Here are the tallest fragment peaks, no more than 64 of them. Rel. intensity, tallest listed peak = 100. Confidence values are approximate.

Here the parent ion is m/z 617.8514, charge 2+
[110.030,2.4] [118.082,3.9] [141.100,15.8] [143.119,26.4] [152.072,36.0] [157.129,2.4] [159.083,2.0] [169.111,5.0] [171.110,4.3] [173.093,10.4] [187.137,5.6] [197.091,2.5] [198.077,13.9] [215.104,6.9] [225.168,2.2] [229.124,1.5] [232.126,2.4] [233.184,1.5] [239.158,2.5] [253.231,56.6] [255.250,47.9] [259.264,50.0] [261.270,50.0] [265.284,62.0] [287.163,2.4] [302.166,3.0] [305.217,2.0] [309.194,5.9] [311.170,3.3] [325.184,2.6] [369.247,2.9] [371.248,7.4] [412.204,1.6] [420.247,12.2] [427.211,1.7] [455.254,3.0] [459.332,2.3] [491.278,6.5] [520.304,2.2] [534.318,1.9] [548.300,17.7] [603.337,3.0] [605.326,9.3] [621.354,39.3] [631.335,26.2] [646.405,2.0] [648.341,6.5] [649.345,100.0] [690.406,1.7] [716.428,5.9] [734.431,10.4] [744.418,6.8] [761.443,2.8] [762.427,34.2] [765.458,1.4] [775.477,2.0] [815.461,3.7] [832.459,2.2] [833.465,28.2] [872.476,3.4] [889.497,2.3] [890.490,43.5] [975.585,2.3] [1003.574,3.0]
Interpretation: [TMTpro]-DAGTIAGLNV [near certain]
Error: -0.6 ppm | Cleavages seen: 8 of 9 | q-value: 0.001 | Peptide ends: one end was not made by the enzyme
Annotated peaks:
y2-NH3 215.10
y2 232.13
b1 420.25
b2 491.28
a3 520.30
b3 548.30
a4 621.35
b4-H2O 631.34
b4 649.35
a5 734.43
y8 744.42
b5 762.43
y9 815.46
b6 833.47
b7-H2O 872.48
b7 890.49
b8 1003.57

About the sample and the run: Sample organism: Cricetulus griseus. Sample conditions: run type: fraction series; strain: CHO-K1 GS; material: cells; extract: tryptic peptides, high pH reversed-phase fraction; fraction: fraction 2. Protease for the digest: trypsin. MS instrument: timsTOF Pro.